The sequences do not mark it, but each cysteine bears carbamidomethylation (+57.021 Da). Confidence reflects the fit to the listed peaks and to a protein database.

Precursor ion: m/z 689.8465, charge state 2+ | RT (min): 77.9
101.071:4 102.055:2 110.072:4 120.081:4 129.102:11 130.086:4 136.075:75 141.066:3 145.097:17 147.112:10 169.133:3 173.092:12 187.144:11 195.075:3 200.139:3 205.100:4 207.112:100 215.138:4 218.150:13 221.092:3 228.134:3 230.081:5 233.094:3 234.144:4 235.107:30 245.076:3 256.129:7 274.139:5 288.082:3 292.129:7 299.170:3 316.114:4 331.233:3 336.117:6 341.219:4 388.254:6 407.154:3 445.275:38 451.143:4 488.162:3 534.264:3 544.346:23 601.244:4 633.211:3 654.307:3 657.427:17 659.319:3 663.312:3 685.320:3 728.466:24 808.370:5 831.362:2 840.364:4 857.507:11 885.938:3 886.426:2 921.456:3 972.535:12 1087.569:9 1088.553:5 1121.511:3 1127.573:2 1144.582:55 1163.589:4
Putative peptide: AYGDDEALVGGIAK
Match probability: 0.99
Formula: C60H95N15O22
Calculated mass: 1377.6776 Da
Mass error: +0.6 ppm
Backbone bonds with an ion: 12 of 13
Protein match: Acetyl-coenzyme A carboxylase carboxyl transferase subunit alpha (accA, A0ABM5LZV7)
Organism: Bacillus atrophaeus
Stretches of unproven order: A1-Y2
Marked peaks:
* 147.112 = y1 +K
* 218.150 = y2 +A
* 331.233 = y3 +I
* 388.254 = y4 +G
* 445.275 = y5 +G
* 544.346 = y6 +V
* 657.427 = y7 +L
* 728.466 = y8 +A
* 857.507 = y9 +E
* 972.535 = y10 +D
* 1087.569 = y11 +D
* 1144.582 = y12 +G
* 235.107 = b2 +AY
* 292.129 = b3 +G
* 407.154 = b4 +D
* 129.102 = y1-H2O
* 130.086 = y1-NH3
* 200.139 = y2-H2O
* 633.211 = b6-H2O
* 207.112 = a2
* 221.092 = int(YG)
* 228.134 = int(GGI)
* 245.076 = int(DE)
* 288.082 = int(GDD)
* 299.170 = int(GGIA)
* 316.114 = int(DEA)
* 336.117 = int(YGD)
* 341.219 = int(ALVG)
* 451.143 = int(YGDD)
* 102.055 = imm E
* 136.075 = imm Y

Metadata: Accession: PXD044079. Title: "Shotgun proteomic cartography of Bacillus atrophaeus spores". Sample from Bacillus atrophaeus ATCC 9372. Sample details: strain: ATCC 9372; material: spores; extract: SDS-PAGE single band, trypsin digest. The proteins had been digested by trypsin. Instrument = Q Exactive HF.